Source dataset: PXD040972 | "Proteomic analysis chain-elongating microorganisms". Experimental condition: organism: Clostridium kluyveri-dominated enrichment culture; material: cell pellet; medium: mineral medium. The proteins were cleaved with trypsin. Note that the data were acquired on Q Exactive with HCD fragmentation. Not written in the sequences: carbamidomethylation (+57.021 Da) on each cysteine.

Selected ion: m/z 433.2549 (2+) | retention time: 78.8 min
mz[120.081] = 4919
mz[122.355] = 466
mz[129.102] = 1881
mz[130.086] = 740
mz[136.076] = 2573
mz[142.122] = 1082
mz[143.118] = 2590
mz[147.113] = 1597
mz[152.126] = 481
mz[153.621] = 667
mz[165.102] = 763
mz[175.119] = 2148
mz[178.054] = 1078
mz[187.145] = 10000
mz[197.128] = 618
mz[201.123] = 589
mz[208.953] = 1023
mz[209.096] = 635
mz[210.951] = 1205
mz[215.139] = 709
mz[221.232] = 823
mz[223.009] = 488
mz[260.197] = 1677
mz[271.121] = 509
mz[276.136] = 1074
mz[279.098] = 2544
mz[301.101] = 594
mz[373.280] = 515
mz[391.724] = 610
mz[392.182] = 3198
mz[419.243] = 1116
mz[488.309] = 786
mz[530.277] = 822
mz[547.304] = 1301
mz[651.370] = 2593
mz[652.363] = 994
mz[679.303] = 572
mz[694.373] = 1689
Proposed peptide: TIYDLLK (confidence 98%)
Modifications: none; Elemental formula: C41H68N8O12; Calculated monoisotopic mass: 864.4957 Da; Mass error: -0.5 ppm; Bonds covered: 5 of 6; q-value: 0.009; Residues the ladder does not order: T1-I2
Marked peaks: y1 = 147.113; y2 = 260.197; y3 = 373.280; y4 = 488.309; y5 = 651.370; b2 = 215.139; y1-H2O = 129.102; y1-NH3 = 130.086; b2-H2O = 197.128; a2 = 187.145; int. IYD = 392.182; Imm-Y = 136.076